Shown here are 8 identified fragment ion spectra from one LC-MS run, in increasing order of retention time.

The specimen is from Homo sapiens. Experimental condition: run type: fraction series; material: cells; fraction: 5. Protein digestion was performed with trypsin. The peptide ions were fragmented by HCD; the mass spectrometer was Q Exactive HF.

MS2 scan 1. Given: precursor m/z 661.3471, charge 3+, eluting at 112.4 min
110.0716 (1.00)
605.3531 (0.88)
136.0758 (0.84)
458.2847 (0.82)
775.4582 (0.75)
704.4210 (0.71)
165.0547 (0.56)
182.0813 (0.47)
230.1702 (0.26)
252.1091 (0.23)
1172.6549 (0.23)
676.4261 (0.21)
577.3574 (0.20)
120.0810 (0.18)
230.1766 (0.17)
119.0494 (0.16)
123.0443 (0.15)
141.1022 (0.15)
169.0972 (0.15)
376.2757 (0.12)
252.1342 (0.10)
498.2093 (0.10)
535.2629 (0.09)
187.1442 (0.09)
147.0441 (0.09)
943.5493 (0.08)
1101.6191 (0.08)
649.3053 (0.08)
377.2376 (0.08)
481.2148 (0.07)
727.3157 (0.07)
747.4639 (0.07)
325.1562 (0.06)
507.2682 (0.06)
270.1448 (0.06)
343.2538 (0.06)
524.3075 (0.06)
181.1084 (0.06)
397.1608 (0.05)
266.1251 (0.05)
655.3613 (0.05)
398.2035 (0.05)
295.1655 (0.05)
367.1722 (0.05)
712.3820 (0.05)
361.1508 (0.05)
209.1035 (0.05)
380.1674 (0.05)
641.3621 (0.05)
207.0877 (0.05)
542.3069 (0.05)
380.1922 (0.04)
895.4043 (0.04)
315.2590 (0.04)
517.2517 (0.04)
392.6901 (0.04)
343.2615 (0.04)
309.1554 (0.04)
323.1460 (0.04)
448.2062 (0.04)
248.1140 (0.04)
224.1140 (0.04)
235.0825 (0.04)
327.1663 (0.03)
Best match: [+229.1629]-LDFVAPATGAHNYTLY (0.99)
Chemical formula: C90[13C]4H137N20[15N]O26
Backbone bonds with an ion: 12 of 15
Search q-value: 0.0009
Protein's organism: Homo sapiens
Peptide ends: one end was not made by the enzyme
Marked peaks: y1 at 182.0813, y2 at 295.1655, b1 at 343.2538, b2 at 458.2847, b3 at 605.3531, b4 at 704.4210, b5 at 775.4582, b7 at 943.5493, b9 at 1101.6191, b10 at 1172.6549, b11^2+ at 655.3613, b12^2+ at 712.3820, a1 at 315.2590, a3 at 577.3574, a4 at 676.4261, a5 at 747.4639, int AP-CO at 141.1022, int AP at 169.0972, int AH-CO at 181.1084, int AH at 209.1035, int HN-CO at 224.1140, int HN at 252.1091, int PAT-H2O at 252.1342, int GAH at 266.1251, int PAT at 270.1448, int AHN at 323.1460, int PATG at 327.1663, int TGAH at 367.1722, int GAHN at 380.1674, int PATGA at 398.2035, int PATGAH at 535.2629, immonium H at 110.0716, immonium F at 120.0810, immonium Y at 136.0758, tag ion at 230.1702

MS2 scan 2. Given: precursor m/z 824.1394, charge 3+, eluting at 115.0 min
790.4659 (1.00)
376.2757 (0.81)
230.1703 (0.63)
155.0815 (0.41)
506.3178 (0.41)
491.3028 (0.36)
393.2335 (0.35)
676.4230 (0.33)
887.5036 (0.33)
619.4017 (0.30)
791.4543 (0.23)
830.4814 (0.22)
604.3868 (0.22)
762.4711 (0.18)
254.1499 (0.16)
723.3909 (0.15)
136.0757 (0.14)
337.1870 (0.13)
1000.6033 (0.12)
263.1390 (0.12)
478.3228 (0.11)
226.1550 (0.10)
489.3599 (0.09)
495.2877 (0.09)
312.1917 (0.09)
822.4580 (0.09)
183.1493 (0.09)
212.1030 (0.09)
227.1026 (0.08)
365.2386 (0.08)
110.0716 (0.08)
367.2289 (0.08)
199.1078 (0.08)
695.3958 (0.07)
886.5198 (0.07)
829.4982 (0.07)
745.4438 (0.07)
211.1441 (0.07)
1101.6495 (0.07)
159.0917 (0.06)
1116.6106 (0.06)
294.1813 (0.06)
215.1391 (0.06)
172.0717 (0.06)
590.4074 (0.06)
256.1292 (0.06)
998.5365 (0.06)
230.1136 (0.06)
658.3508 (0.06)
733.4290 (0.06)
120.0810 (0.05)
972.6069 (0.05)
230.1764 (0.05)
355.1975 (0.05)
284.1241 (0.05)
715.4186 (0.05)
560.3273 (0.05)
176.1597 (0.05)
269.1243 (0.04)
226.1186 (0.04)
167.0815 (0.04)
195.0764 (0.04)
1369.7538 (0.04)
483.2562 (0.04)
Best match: [+229.1629]-YILGNPLTPGVTQGPQ[+0.9840]IDK[+229.1629] (0.98)
Chemical formula: C107[13C]8H186N24[15N]2O33
Backbone bonds with an ion: 13 of 18
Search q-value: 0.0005
Protein's organism: Homo sapiens
Marked peaks: y1 at 376.2757, y2 at 491.3028, y3 at 604.3868, y4 at 733.4290, y5 at 830.4814, y8 at 1116.6106, y11 at 1369.7538, b1 at 393.2335, b2 at 506.3178, b3 at 619.4017, b4 at 676.4230, b5 at 790.4659, b7 at 1000.6033, b8 at 1101.6495, y3-NH3^2+ at 294.1813, y4-H2O at 715.4186, y7-NH3 at 998.5365, a1 at 365.2386, a2 at 478.3228, a5 at 762.4711, a7 at 972.6069, int PG at 155.0815, int GN at 172.0717, int PL-CO at 183.1493, int TP at 199.1078, int PL at 211.1441, int NP at 212.1030, int LT at 215.1391, int PQ[+0.9840] at 227.1026, int TQ at 230.1136, int PGV at 254.1499, int TPG at 256.1292, int GNP at 269.1243, int GPQ[+0.9840] at 284.1241, int PLT at 312.1917, int TPGV at 355.1975, int PGVTQ at 483.2562, immonium Y at 136.0757, tag ion at 230.1703

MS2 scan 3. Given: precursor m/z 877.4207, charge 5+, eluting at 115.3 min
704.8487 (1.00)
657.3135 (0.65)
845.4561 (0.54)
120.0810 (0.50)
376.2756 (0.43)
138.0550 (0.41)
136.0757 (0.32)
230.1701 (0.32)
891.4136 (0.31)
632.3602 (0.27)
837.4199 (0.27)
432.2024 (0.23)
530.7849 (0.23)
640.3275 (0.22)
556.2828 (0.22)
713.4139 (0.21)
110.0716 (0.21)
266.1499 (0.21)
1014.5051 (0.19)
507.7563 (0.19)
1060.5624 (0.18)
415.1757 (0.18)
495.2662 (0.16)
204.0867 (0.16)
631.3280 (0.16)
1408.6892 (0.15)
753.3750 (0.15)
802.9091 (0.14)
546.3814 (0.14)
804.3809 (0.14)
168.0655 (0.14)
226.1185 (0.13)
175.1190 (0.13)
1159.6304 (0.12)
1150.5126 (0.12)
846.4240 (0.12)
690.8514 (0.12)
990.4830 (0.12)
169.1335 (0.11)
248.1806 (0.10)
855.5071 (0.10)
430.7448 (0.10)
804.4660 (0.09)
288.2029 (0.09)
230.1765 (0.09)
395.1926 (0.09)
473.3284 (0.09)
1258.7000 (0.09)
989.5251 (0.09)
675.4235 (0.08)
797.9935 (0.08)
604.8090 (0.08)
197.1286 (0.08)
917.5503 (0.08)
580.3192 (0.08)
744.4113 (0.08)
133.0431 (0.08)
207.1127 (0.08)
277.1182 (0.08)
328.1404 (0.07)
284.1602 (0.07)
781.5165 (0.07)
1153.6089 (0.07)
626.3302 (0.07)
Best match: [+229.1629]-ERPGSEEPPAEPVSFYTQPFSHYGQALC[+57.0215]VSFPQPC[+57.0215]R as its M+2 isotope (0.90)
Chemical formula: C193[13C]4H287N50[15N]O59S2
Backbone bonds with an ion: 15 of 35
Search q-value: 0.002
Protein's organism: Homo sapiens
Marked peaks: y1 at 175.1190, y3 at 432.2024, y5 at 657.3135, y6 at 804.3809, y7 at 891.4136, y8 at 990.4830, y9 at 1150.5126, b7 at 1014.5051, b7^2+ at 507.7563, b8^2+ at 556.2828, b9^2+ at 604.8090, b10^2+ at 640.3275, b11 at 1408.6892, b11^2+ at 704.8487, b12^2+ at 753.3750, b13^2+ at 802.9091, b14^2+ at 846.4240, y3-NH3 at 415.1757, b10-H2O^2+ at 631.3280, b14-H2O^2+ at 837.4199, int PV-CO at 169.1335, int PV at 197.1286, int QP at 226.1185, int PPA at 266.1499, int PVS at 284.1602, int EPPA at 395.1926, immonium H at 110.0716, immonium F at 120.0810, immonium C(cam) at 133.0431, immonium Y at 136.0757, tag ion at 230.1701

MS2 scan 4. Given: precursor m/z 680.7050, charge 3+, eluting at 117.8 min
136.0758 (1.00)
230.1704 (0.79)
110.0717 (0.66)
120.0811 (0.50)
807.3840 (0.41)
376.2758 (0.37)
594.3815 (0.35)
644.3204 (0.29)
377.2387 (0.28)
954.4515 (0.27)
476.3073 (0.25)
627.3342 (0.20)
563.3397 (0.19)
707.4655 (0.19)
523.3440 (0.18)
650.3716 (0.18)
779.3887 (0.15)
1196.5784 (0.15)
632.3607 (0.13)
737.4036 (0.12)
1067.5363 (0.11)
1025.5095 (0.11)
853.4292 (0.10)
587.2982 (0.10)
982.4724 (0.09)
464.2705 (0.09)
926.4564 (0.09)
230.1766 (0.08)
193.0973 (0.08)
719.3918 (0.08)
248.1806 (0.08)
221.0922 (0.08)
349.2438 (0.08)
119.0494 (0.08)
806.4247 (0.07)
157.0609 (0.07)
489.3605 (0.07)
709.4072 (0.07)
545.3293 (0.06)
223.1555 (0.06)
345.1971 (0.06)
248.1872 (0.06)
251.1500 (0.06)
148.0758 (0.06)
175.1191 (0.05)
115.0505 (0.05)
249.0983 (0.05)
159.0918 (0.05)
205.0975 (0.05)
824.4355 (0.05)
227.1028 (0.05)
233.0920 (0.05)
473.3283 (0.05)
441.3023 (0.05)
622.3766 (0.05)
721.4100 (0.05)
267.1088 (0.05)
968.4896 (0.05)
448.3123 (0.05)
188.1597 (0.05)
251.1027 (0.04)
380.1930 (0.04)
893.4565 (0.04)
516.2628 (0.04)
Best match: [+229.1629]-N[+0.9840]NGAGYFLEHLAFK[+229.1629] (0.90) or [+229.1629]-NN[+0.9840]GAGYFLEHLAFK[+229.1629] (0.10)
The site of the modification is ambiguous.
Chemical formula: C90[13C]8H144N20[15N]2O25
Backbone bonds with an ion: 12 of 13
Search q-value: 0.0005
Protein's organism: Homo sapiens
Marked peaks, taking the likeliest candidate: y1 at 376.2758, y2 at 523.3440, y3 at 594.3815, y4 at 707.4655, b1 at 345.1971, b3 at 516.2628, b4 at 587.2982, b5 at 644.3204, b6 at 807.3840, b7 at 954.4515, b8 at 1067.5363, b9 at 1196.5784, a6 at 779.3887, a7 at 926.4564, int GY-CO at 193.0973, int GY at 221.0922, int HL-CO at 223.1555, int EH-H2O at 249.0983, int HL at 251.1500, int EH at 267.1088, int LEH at 380.1930, immonium H at 110.0717, immonium F at 120.0811, immonium Y at 136.0758, tag ion at 230.1704

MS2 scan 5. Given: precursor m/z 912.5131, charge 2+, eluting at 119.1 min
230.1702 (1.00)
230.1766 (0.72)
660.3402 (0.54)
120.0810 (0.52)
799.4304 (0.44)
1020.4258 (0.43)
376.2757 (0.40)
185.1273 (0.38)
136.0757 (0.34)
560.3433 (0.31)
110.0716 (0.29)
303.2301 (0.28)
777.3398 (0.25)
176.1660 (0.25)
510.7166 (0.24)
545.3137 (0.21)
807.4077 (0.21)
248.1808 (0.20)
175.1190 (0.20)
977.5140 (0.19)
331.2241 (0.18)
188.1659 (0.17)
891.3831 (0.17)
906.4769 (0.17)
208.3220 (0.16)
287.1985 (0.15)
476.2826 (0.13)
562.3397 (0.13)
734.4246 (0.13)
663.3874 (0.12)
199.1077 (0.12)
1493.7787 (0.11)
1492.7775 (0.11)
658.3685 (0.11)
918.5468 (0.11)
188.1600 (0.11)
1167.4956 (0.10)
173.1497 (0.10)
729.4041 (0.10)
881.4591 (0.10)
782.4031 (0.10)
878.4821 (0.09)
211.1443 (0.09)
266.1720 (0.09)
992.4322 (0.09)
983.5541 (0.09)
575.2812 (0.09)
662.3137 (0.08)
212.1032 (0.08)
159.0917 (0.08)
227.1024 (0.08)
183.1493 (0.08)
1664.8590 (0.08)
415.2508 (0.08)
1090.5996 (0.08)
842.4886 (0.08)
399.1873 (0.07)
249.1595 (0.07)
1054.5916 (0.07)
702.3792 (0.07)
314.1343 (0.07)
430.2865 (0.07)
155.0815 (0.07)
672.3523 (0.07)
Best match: [+229.1629]-TVDN[+0.9840]FVALATGEK[+229.1629] (0.99)
Chemical formula: C76[13C]8H136N16[15N]2O26
Backbone bonds with an ion: 10 of 12
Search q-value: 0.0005
Protein's organism: Homo sapiens
Marked peaks: y1 at 376.2757, y3 at 562.3397, y4 at 663.3874, y5 at 734.4246, y7 at 918.5468, b2 at 430.2865, b3 at 545.3137, b4 at 660.3402, b5 at 807.4077, b6 at 906.4769, b7 at 977.5140, b8 at 1090.5996, y6-H2O^2+ at 415.2508, a6 at 878.4821, immonium F at 120.0810, tag ion at 230.1702

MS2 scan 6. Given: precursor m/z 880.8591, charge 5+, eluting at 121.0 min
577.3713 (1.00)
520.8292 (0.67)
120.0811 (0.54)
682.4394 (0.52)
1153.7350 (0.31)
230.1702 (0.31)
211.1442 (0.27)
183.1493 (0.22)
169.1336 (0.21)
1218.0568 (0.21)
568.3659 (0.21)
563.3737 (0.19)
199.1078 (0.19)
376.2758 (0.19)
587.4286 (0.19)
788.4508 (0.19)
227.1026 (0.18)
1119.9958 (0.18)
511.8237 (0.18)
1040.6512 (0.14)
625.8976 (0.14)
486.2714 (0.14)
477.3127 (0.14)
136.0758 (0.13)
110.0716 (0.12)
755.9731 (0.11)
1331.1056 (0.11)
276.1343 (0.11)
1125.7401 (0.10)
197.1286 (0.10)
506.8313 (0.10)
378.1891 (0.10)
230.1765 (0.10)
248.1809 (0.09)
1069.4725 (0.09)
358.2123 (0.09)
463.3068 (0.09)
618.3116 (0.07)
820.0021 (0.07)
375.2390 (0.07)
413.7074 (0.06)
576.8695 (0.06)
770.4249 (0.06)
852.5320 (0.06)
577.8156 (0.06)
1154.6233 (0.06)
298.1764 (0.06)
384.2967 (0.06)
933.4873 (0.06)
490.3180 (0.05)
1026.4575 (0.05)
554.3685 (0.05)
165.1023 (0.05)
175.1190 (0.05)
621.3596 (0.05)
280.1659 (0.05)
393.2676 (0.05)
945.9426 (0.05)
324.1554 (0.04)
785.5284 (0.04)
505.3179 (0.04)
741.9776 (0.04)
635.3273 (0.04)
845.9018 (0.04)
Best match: [+229.1629]-K[+229.1629]PTPASIPLFQVPEPVTSC[+57.0215]EAYEEDRETFMNK[+229.1629] as its M+2 isotope (0.99)
Chemical formula: C188[13C]12H312N43[15N]3O60S2
Backbone bonds with an ion: 20 of 31
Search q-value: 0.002
Protein's organism: Homo sapiens
Marked peaks: y1 at 376.2758, y2 at 490.3180, y3 at 621.3596, y7 at 1154.6233, y7^2+ at 577.8156, y8^2+ at 635.3273, y11^2+ at 845.9018, y13^2+ at 945.9426, y15^2+ at 1069.4725, y16^2+ at 1119.9958, y18^2+ at 1218.0568, y20^2+ at 1331.1056, b1 at 587.4286, b3 at 785.5284, b3^2+ at 393.2676, b5^2+ at 477.3127, b6 at 1040.6512, b6^2+ at 520.8292, b7 at 1153.7350, b7^2+ at 577.3713, b8^2+ at 625.8976, b9^2+ at 682.4394, b10^2+ at 755.9731, b11^2+ at 820.0021, b6-H2O^2+ at 511.8237, b7-H2O^2+ at 568.3659, a7 at 1125.7401, int VP-CO at 169.1336, int IP-CO at 183.1493, int VP at 197.1286, int PT at 199.1078, int IP at 211.1442, int PE at 227.1026, int FQ at 276.1343, int SIP-H2O at 280.1659, int SIP at 298.1764, int PEP at 324.1554, int PLF at 358.2123, int PLFQ at 486.2714, immonium F at 120.0811, immonium Y at 136.0758, tag ion at 230.1702

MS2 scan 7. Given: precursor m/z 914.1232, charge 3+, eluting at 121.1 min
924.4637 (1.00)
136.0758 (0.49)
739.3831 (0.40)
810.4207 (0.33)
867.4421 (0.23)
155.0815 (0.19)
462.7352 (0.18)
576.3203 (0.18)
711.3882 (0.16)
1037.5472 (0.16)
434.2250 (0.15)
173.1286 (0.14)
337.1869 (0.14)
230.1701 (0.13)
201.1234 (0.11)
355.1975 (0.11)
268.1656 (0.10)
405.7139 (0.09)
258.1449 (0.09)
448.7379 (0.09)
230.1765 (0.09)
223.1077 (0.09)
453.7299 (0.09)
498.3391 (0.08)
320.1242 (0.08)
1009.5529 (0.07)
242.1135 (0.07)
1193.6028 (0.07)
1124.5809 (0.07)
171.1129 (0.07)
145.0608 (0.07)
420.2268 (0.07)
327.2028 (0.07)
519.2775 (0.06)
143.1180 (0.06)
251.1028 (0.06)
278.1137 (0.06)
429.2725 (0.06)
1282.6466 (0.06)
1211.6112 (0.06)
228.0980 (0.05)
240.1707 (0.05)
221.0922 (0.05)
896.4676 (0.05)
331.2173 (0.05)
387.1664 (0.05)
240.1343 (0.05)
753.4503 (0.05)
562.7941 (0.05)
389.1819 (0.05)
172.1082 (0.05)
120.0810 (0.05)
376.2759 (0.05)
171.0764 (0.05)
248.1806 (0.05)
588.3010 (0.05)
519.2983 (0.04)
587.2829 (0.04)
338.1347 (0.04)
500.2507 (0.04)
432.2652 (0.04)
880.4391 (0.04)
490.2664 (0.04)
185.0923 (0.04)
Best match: [+229.1629]-TTSGYAGGLSSAYGGLTSPGLSYSLGS (0.99)
Chemical formula: C117[13C]4H187N28[15N]O43
Backbone bonds with an ion: 13 of 26
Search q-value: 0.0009
Protein's organism: Homo sapiens
Peptide ends: one end was not made by the enzyme
Marked peaks: y9 at 880.4391, b1 at 331.2173, b2 at 432.2652, b3 at 519.2983, b4 at 576.3203, b5 at 739.3831, b6 at 810.4207, b7 at 867.4421, b8 at 924.4637, b9 at 1037.5472, b10 at 1124.5809, b11 at 1211.6112, b12 at 1282.6466, y2-H2O at 145.0608, y3-H2O at 258.1449, b11-H2O at 1193.6028, a5 at 711.3882, a8 at 896.4676, a9 at 1009.5529, int GL-CO at 143.1180, int PG at 155.0815, int GL at 171.1129, int LS-CO at 173.1286, int SP at 185.0923, int LS at 201.1234, int GY at 221.0922, int SY-CO at 223.1077, int SPG at 242.1135, int SY at 251.1028, int PGL at 268.1656, int YGG at 278.1137, int SYS-H2O at 320.1242, int SYS at 338.1347, int SPGL at 355.1975, immonium Y at 136.0758, tag ion at 230.1701

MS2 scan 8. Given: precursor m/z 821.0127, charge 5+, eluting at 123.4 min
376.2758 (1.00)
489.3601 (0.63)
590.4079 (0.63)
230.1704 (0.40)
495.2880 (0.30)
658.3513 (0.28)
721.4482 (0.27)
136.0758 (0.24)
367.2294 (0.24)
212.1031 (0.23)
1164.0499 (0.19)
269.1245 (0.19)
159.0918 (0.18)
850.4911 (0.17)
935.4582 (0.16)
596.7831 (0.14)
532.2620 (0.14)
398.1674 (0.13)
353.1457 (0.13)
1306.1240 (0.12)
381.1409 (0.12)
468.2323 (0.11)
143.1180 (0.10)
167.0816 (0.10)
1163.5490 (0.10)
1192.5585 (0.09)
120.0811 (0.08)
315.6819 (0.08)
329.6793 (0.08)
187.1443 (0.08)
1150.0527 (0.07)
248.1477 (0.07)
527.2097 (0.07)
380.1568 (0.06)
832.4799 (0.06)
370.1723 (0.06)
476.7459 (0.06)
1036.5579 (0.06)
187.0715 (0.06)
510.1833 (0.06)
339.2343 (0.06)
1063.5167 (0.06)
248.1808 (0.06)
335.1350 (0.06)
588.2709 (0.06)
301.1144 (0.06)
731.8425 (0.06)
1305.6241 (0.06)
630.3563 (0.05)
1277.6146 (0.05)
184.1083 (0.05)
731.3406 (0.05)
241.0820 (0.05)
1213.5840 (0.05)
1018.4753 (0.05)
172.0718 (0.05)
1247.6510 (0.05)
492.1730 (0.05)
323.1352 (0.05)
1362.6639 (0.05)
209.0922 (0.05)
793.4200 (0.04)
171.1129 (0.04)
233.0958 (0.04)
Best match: [+229.1629]-HQYYNQEWTLWDRFEVQGLQPNGEEMTLK[+229.1629] as its M+3 isotope (0.95)
Chemical formula: C180[13C]8H275N45[15N]2O54S
Backbone bonds with an ion: 15 of 28
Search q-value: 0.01
Protein's organism: Homo sapiens
Marked peaks: y1 at 376.2758, y2 at 489.3601, y3 at 590.4079, y4 at 721.4482, y5 at 850.4911, y7 at 1036.5579, y9 at 1247.6510, b1 at 367.2294, b2 at 495.2880, b2^2+ at 248.1477, b3 at 658.3513, b3^2+ at 329.6793, b5 at 935.4582, b5^2+ at 468.2323, b6 at 1063.5167, b6^2+ at 532.2620, b7 at 1192.5585, b7^2+ at 596.7831, b15^2+ at 1163.5490, b18^2+ at 1305.6241, y5-H2O at 832.4799, b7-NH3^2+ at 588.2709, b9-H2O^2+ at 731.3406, a1 at 339.2343, a3 at 630.3563, int GL-CO at 143.1180, int GL at 171.1129, int NG at 172.0718, int PN-CO at 184.1083, int GE at 187.0715, int PN at 212.1031, int MT at 233.0958, int PNG at 269.1245, int NGE at 301.1144, int PNGE at 398.1674, int PNGEE at 527.2097, immonium F at 120.0811, immonium Y at 136.0758, immonium W at 159.0918, tag ion at 230.1704, b9-H2O^2+ 13C at 731.8425, b15^2+ 13C at 1164.0499, b18^2+ 13C at 1306.1240